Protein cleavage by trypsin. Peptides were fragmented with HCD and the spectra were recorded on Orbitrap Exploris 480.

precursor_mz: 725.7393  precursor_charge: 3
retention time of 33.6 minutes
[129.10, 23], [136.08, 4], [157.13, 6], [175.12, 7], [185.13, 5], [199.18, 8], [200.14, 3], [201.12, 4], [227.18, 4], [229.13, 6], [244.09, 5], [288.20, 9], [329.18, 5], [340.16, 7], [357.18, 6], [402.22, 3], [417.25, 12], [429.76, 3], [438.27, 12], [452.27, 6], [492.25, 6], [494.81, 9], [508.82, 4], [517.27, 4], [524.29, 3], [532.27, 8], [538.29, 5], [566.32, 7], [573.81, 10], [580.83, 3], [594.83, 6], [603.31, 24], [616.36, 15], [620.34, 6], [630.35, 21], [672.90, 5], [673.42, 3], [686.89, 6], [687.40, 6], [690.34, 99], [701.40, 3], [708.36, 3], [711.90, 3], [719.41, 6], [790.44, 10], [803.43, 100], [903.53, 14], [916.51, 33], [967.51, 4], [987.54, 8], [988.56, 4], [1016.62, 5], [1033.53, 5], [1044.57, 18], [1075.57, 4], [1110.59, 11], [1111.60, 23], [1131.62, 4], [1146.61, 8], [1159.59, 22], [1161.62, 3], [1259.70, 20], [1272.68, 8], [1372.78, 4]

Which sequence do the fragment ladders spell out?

Precursor m/z 725.7393, charge 3+, neutral mass 2174.196 Da.

The y series is read from the C-terminus and starts from water plus a proton (19.018):
y1 175.12: +156.10 = R
y2 288.20: +113.08 = L/I
y3 417.25: +129.05 = E
y4 532.27: +115.02 = D
y5 603.31: +71.04 = A
y6 690.34: +87.03 = S
y7 803.43: +113.09 = L/I
y8 916.51: +113.08 = L/I
y9 987.54: +71.03 = A
y10 1044.57: +57.03 = G
y11 1159.59: +115.02 = D
y12 1272.68: +113.09 = L/I
Difference between MH+ and the last y ion: 902.52 = a gap (residues unknown)

The b ions, taken from the N-terminus, build up from a proton (1.007):
b2 200.14: +199.13 = a gap that fits A + K (order open)
b3 329.18: +129.04 = E
b4 492.25: +163.07 = Y
b5 620.34: +128.09 = K
b6 719.41: +99.07 = V
b7 790.44: +71.03 = A
b8 903.53: +113.09 = L/I
b9 1016.62: +113.09 = L/I
b ion 1259.70: +243.08 = a gap that fits D + Q, or E + N (order open)
b ion 1372.78: +113.08 = L/I

The steps fix [199.13 Da]EYKVALLDGALLSADELR, where a mass stands for residues that they leave open. Leu and Ile weigh the same, so both are written L.

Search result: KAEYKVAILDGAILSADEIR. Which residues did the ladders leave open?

KA accounts for the 199.13 gap (calc. 199.132).
Peptide mass: 2174.195 Da (calculated).

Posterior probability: 99%
Fragment annotation: 136.08 Y immonium; 157.13 internal-AI-CO; 175.12 y1; 185.13 internal-AI; 199.18 internal-IL-CO; 200.14 b2; 201.12 internal-LS; 227.18 internal-IL; 244.09 internal-DGA; 288.20 y2; 329.18 b3; 357.18 internal-LDGA; 402.22 y7²⁺; 417.25 y3; 452.27 b8²⁺; 492.25 b4; 508.82 b9²⁺; 532.27 y4; 566.32 b10²⁺; 594.83 b11²⁺; 603.31 y5; 620.34 b5; 630.35 b12²⁺; 686.89 b13²⁺; 690.34 y6; 701.40 b6-H2O; 719.41 b6; 790.44 b7; 803.43 y7; 903.53 b8; 916.51 y8; 987.54 y9; 1016.62 b9; 1044.57 y10; 1159.59 y11; 1259.70 b12; 1272.68 y12; 1372.78 b13